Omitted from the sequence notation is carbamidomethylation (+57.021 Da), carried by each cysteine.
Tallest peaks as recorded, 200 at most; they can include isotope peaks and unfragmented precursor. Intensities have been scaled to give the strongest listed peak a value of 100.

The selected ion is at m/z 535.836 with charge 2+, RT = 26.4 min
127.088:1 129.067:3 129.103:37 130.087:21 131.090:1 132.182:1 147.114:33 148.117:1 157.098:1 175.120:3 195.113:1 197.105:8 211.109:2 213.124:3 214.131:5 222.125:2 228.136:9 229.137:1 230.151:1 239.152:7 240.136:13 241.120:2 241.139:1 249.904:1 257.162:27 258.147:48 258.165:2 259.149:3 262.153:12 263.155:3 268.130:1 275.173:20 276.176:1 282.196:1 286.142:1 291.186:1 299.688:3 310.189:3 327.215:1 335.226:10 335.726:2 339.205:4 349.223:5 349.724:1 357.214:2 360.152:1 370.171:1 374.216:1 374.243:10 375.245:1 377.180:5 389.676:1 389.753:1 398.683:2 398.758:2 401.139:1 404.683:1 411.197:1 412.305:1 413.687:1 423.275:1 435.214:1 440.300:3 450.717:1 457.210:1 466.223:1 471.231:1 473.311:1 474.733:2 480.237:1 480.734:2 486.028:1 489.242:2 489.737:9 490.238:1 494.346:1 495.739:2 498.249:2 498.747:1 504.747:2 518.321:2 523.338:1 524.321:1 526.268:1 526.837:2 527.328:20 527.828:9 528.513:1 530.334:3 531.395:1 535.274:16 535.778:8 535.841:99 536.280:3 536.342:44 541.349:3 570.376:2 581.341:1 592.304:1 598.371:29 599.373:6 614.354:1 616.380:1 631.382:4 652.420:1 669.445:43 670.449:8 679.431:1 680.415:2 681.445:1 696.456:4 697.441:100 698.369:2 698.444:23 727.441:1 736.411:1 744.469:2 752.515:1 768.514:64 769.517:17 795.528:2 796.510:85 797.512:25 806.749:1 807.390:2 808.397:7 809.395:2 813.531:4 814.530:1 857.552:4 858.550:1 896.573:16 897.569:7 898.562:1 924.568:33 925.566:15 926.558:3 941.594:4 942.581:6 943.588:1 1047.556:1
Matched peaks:
147.114 y1
275.173 y2
374.243 y3
473.311 y4
530.334 y5
631.382 y6
744.469 y7
857.552 y8
214.131 b2
327.215 b3
440.300 b4
541.349 b5
598.371 b6
299.688 b6++
697.441 b7
349.223 b7++
796.510 b8
398.758 b8++
924.568 b9
129.103 y1-H2O
130.087 y1-NH3
257.162 y2-H2O
258.147 y2-NH3
357.214 y3-NH3
614.354 y6-NH3
727.441 y7-NH3
197.105 b2-NH3
310.189 b3-NH3
423.275 b4-NH3
523.338 b5-H2O
524.321 b5-NH3
581.341 b6-NH3
679.431 b7-H2O
680.415 b7-NH3
389.753 b8-H2O++
412.305 a4
570.376 a6
669.445 a7
768.514 a8
896.573 a9
526.837 parent-H2O++
527.328 parent-NH3++
535.841 parent++
157.098 internal GV
228.136 internal VQ
131.090 y1-NH3 iso1
148.117 y1 iso1
229.137 internal VQ iso1
258.165 y2-H2O iso1
259.149 y2-NH3 iso1
276.176 y2 iso1
349.724 b7++ iso1
375.245 y3 iso1
527.828 parent-NH3++ iso1
536.342 parent++ iso1
599.373 b6 iso1
670.449 a7 iso1
698.444 b7 iso1
769.517 a8 iso1
797.512 b8 iso1
858.550 y8 iso1
897.569 a9 iso1
925.566 b9 iso1
ID: GRILTGVVQK [0.99]
Mods: none | Molecular formula: C47H87N15O13 | Bond coverage: 8 of 9 | Protein: Small ribosomal subunit protein uS17 (LOC113499276, A0A7E5W4F0) | Protein positions: 68-77 | Precursor neutral mass: 1069.657 Da

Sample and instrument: Organism: Trichoplusia ni. Sample conditions: strain: High Five cells; material: purified recombinant human UBR4/KCMF1/CALM1 complex with copurified insect proteins; extract: HisTrap affinity and size-exclusion purification. Proteins were subjected to digestion with trypsin. Acquisition details: instrument Orbitrap Exploris 480, fragmentation HCD.